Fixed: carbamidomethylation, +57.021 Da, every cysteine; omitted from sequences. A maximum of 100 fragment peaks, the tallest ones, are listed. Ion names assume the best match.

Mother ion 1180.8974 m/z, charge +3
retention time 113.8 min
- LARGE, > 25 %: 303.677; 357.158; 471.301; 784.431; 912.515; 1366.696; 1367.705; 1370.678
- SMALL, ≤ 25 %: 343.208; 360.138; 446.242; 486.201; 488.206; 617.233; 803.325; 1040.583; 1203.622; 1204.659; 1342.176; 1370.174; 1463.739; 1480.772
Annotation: 343.208 [y3] | 357.158 [int. PMQ] | 360.138 [b3] | 471.301 [y4] | 486.201 [int. PMQE] | 488.206 [b4] | 617.233 [b5] | 784.431 [y7] | 803.325 [b6] | 912.515 [y8] | 1040.583 [y9] | 1366.696 [y11] | 1367.705 [y11 13C]
Sequences that fit:
1. MPMQEWGPDLTGIDFDDIIYYQKPTDKPAR, 0.90
Mods: none | Formula: C160H238N38O49S2 | Precursor mass error: -1.1 ppm | Matched intensity: 70% | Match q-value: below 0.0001 | Protein: Fe-S cluster assembly protein SufB (sufB, A0AAX1K1K6) | Residues: 67-96 | Order taken from the database: M1-M3, G7-I19, P24-D26, P28-R30

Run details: The sample was prepared from Streptococcus mutans serotype C. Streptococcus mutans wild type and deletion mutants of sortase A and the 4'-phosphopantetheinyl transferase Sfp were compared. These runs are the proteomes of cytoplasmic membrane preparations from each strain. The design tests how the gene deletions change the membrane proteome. Recorded for this sample: material: cytoplasmic membrane; medium: Terleckyj defined medium; genotype: wild type. Protease for the digest: trypsin. Run on Q Exactive HF.